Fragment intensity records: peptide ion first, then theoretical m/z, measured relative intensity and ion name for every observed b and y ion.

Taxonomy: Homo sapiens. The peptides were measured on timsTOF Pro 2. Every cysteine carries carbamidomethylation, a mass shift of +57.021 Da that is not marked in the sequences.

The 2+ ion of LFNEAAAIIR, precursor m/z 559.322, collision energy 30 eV
261.16;27% <b2>
288.20;29% <y2>
375.20;6% <b3>
401.29;51% <y3>
472.32;40% <y4>
504.25;33% <b4>
543.36;70% <y5>
614.40;100% <y6>
743.44;56% <y7>
857.48;72% <y8>
1004.55;22% <y9>

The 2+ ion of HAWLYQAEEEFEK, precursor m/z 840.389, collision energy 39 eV
209.10;43% <b2>
276.16;56% <y2>
395.18;69% <b3>
423.22;100% <y3>
508.27;81% <b4>
552.27;79% <y4>
671.33;66% <b5>
681.31;30% <y5>
799.39;16% <b6>
810.35;33% <y6>
870.43;31% <b7>
1009.45;34% <y8>
1128.51;19% <b9>
1172.51;33% <y9>

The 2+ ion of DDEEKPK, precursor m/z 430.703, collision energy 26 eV
231.06;35% <b2>
244.17;37% <y2>
360.10;33% <b3>
372.26;44% <y3>
489.15;33% <b4>
501.30;100% <y4>
630.35;48% <y5>
714.29;33% <b6>
745.37;38% <y6>

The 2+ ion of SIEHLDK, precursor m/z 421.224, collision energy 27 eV
201.12;24% <b2>
262.14;21% <y2>
375.22;36% <y3>
467.22;16% <b4>
512.28;52% <y4>
580.31;11% <b5>
641.33;100% <y5>
695.34;9% <b6>
754.41;13% <y6>

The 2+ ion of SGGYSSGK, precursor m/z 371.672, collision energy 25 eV
202.08;45% <b3>
204.13;42% <y2>
291.17;47% <y3>
365.15;49% <b4>
378.20;100% <y4>
541.26;41% <y5>
598.28;63% <y6>
655.30;88% <y7>

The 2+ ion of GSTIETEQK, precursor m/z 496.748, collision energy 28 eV
275.17;32% <y2>
359.19;21% <b4>
404.21;45% <y3>
505.26;48% <y4>
634.30;100% <y5>
747.39;38% <y6>
848.44;15% <y7>

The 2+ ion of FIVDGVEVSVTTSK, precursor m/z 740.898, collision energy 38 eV
234.14;78% <y2>
261.16;67% <b2>
335.19;42% <y3>
360.23;36% <b3>
436.24;47% <y4>
475.26;58% <b4>
532.28;21% <b5>
535.31;23% <y5>
622.34;47% <y6>
631.34;61% <b6>
721.41;59% <y7>
760.39;37% <b7>
850.45;100% <y8>
859.46;20% <b8>
949.52;48% <y9>
1006.54;41% <y10>
1121.57;30% <y11>
1220.64;10% <y12>

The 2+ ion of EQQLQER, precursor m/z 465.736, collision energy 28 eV
258.11;34% <b2>
304.16;35% <y2>
386.17;41% <b3>
432.22;100% <y3>
499.25;33% <b4>
545.30;72% <y4>
673.36;71% <y5>
801.42;30% <y6>